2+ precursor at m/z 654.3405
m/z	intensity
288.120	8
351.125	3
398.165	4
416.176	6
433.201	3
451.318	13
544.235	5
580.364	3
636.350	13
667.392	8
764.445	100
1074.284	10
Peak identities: y1 = 451.318; y2 = 580.364; y3 = 667.392; y4 = 764.445; b3 = 288.120; b4 = 416.176; b5 = 544.235; b4-H2O = 398.165
Interpretation: SAEQQPSEK[+304.2071]
Confidence: confident
Chemical formula: C48[13C]7H91N13[15N]2O21
Monoisotopic mass: 1306.6689 Da
Precursor mass error: -1.9 ppm
Backbone bonds with an ion: 6 of 8
From protein: Calpastatin (CAST, P20810)
Protein positions: 87-95
Precursor neutral mass: 1306.666 Da

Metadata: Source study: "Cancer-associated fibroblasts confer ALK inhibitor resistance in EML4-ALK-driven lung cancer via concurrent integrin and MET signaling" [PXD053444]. organism=Homo sapiens. The sample was digested using trypsin. Mass spectrometer: Q Exactive.